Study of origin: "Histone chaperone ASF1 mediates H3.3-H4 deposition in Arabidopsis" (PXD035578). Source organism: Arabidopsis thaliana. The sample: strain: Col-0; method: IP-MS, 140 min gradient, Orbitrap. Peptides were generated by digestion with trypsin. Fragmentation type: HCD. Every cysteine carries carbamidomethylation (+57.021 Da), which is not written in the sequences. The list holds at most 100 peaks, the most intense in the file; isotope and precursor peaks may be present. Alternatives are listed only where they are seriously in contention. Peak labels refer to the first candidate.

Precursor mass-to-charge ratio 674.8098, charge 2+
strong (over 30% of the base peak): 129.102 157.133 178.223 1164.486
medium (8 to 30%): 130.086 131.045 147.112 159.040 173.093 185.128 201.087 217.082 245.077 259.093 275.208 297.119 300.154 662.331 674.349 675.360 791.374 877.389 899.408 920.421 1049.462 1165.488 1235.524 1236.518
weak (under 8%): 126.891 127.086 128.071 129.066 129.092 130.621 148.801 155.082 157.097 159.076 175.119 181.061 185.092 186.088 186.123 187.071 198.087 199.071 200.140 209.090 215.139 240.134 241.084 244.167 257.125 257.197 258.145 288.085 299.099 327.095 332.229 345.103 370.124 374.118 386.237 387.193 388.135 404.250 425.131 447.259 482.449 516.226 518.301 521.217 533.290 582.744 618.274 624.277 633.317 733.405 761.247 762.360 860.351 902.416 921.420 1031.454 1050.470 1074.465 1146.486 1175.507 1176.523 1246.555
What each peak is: y1-H2O = 129.102, y1-NH3 = 130.086, y1 = 147.112, a2 = 157.133, b2 = 185.128, y2-H2O = 257.197, y2 = 275.208, b3 = 300.154, internal EEE-H2O = 370.124, internal DEE = 374.118, y3-H2O = 386.237, internal EEE = 388.135, y3 = 404.250, y8-H2O²⁺ = 516.226, y4 = 533.290, y9²⁺ = 582.744, y5 = 662.331, y6 = 791.374, y7-H2O = 902.416, y7 = 920.421, y7 iso1 = 921.420, y8-H2O = 1031.454, y8 = 1049.462, y8 iso1 = 1050.470, y9-H2O = 1146.486, y9 = 1164.486, y9 iso1 = 1165.488, y10 = 1235.524, y10 iso1 = 1236.518
Proposed peptide: LADEEEEEEKK
Probability: 0.99
Theoretical neutral mass: 1347.6042 Da | Mass error: +0.6 ppm | Cleavages seen: 10 of 10 | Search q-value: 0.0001